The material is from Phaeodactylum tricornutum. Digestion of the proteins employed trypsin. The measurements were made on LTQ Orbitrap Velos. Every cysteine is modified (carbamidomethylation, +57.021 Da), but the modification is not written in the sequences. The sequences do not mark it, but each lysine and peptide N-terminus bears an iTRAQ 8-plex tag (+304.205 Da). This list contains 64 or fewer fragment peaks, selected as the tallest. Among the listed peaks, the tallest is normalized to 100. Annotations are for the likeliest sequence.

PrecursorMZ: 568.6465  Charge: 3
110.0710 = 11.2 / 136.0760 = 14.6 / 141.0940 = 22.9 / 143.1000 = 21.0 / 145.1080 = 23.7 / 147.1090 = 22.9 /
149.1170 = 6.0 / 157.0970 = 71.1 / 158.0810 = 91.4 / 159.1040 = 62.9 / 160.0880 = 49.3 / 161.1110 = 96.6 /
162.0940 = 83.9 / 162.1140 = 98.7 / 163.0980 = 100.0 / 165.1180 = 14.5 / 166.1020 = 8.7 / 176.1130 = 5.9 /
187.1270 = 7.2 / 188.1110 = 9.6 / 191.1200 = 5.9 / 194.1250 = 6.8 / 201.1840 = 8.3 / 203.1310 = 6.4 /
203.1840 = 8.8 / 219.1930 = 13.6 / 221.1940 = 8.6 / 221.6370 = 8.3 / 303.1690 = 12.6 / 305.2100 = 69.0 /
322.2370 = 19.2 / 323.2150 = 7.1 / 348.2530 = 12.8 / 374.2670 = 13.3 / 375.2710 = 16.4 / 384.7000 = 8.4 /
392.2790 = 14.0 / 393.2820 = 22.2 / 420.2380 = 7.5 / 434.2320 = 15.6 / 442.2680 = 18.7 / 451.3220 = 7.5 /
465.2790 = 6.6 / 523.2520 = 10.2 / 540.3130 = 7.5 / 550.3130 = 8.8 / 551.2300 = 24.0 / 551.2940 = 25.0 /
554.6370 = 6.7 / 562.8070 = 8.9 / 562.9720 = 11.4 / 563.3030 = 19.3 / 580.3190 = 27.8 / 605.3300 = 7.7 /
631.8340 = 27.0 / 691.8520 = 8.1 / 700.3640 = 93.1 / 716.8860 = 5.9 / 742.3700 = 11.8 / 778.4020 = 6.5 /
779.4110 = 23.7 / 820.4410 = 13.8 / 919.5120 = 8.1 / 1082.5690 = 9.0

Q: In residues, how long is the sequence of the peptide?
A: The peptide has 12 residues.

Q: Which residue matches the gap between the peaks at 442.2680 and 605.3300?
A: Spacing 163.0620 -> tyrosine (Y), residue mass 163.0633.

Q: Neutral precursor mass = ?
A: The value is 1702.918 Da, the product of (m/z − 1.00728) and 3.

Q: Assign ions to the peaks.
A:
immonium H	110.0710
immonium Y	136.0760
b1++	221.6370
b2++	303.1690
cleaved tag	305.2100
b3++	384.7000
b4++	434.2320
b1+	442.2680
y10++	550.3130
b6++	562.8070
prec-NH3+++	562.9720
y6-NH3+	563.3030
y6+	580.3190
b2+	605.3300
y11++	631.8340
b10++	716.8860
y8-NH3+	820.4410
y9-NH3+	919.5120
y10-NH3+	1082.5690

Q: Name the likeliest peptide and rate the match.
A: HYYVTRPGPGPR (confidence 99%)

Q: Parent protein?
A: Diphosphomevalonate decarboxylase (PTTT1_LOCUS6093, A0A8J9SP24), residues 381 to 392.

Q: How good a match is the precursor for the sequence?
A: The m/z calculates to 568.6476, so the error is -2.0 ppm.

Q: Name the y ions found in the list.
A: y6, y10 and y11.

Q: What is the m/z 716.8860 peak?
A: At m/z 716.8860 the ion is b10++, which denotes the first 10 residues (HYYVTRPGPG), charge 2+.